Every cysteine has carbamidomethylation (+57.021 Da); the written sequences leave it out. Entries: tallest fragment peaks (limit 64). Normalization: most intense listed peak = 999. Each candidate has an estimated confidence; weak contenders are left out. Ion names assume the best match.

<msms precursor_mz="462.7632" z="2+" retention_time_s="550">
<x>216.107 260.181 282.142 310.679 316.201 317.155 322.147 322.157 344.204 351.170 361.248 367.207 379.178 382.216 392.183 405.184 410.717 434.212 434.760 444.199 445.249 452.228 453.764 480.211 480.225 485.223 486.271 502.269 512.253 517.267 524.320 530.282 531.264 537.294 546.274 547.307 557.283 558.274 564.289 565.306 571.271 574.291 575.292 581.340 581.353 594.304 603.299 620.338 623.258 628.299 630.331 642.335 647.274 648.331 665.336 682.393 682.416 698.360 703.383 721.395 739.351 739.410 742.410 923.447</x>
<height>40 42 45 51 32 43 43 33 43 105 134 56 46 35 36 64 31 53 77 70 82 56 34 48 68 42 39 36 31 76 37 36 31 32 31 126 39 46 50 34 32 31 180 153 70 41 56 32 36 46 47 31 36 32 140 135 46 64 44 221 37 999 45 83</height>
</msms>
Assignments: 361.248 -> y3; 453.764 -> p-H2O²⁺; 546.274 -> b6-H2O; 581.340 -> y5; 665.336 -> b7; 721.395 -> y7-H2O; 739.410 -> y7
Best candidate: GKGTGYTIK 80%
Measured neutral mass: 923.512 Da

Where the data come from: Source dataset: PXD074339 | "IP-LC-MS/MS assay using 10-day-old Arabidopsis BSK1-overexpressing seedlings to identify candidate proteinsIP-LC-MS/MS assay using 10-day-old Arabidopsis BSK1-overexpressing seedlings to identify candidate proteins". The origin of the sample is Arabidopsis thaliana. Experimental condition: material: seedlings; time: 10 days; extract: anti-GFP immunoprecipitation. Digest: trypsin. Setup: timsTOF Pro, CID.